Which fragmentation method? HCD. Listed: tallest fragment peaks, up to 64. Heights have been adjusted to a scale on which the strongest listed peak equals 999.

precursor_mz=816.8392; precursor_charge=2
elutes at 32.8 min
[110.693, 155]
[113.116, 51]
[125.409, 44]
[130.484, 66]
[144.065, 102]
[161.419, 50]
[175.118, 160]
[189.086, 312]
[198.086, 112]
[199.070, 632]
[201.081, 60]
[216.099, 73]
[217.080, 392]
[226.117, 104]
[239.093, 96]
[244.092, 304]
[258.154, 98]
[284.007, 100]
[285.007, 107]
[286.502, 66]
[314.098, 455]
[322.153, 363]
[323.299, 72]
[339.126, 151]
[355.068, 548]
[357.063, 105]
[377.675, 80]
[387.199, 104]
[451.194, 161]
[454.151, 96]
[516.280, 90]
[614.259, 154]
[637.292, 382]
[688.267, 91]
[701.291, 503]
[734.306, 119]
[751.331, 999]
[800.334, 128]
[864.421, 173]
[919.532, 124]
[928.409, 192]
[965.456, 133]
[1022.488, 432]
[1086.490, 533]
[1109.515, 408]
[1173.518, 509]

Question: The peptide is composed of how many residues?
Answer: The peptide is 14 residues long.

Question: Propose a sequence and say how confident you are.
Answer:
1) DTDQSGTINSYEM[+15.9949]R (prob. 0.99)

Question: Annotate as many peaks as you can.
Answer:
175.118,y1
189.086,a2
198.086,QS-H2O internal
199.070,b2-H2O
216.099,QS internal
217.080,b2
244.092,DQ internal
258.154,y2-CH4SO
314.098,b3-H2O
322.153,y2
387.199,y3-CH4SO
451.194,y3
614.259,y4
637.292,y5-CH4SO
701.291,y5
751.331,y6-CH4SO
800.334,b8-H2O
864.421,y7-CH4SO
928.409,y7
1022.488,y9-CH4SO
1086.490,y9
1109.515,y10-CH4SO
1173.518,y10

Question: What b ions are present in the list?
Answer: b2.

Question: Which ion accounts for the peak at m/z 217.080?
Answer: The peak at m/z 217.080 comes from b2, that is, the first 2 residues (DT), charge 1+.

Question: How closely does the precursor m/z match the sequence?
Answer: Theoretical m/z 816.8439; mass error -5.8 ppm.

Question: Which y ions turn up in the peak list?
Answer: y1, y2, y3, y4, y5, y7, y9 and y10.